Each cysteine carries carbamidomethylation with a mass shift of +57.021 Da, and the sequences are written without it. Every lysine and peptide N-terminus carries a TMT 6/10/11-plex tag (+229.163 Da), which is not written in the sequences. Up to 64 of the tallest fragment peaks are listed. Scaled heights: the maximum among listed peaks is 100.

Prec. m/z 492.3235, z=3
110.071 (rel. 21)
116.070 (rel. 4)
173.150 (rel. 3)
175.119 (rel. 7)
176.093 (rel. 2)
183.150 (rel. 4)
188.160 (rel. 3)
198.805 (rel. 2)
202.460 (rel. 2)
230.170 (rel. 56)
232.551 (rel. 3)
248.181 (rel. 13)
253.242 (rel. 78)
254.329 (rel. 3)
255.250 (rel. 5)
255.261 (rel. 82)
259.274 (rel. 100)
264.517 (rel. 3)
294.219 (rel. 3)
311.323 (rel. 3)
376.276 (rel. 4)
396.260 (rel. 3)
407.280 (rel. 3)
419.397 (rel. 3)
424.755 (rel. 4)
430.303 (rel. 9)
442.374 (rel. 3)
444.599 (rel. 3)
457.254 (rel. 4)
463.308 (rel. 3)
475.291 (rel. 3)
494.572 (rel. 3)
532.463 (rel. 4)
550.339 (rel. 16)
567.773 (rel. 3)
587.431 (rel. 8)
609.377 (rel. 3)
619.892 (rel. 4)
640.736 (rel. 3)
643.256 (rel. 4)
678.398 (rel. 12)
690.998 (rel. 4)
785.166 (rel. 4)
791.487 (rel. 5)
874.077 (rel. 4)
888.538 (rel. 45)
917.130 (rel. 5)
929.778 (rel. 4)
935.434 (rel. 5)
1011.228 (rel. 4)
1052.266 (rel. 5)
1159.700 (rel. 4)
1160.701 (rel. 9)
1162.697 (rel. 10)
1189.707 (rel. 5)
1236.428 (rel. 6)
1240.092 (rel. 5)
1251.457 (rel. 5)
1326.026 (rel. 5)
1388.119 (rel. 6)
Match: KPLQSSK (confidence 0.50); else KPIQSSK (confidence 0.50)
Measured neutral mass: 1473.949 Da
Peak identities, assuming the first:
y1 376.276
y2 463.308
y3 550.339
y4 678.398
y5 791.487
y6 888.538
b1 587.431
b1(2+) 294.219
whole tag 230.170

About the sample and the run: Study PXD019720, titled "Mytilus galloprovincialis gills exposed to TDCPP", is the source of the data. Sample origin: Mytilus galloprovincialis. Experimental condition: run type: fraction series; material: gills; mixed conditions: control, solvent control (acetone) and TDCPP 10 µg/L at 7 and 28 days; extract: high pH reversed-phase peptide fraction; fraction: fraction 8. Cleavage enzyme: trypsin. Instrument: LTQ Orbitrap Elite.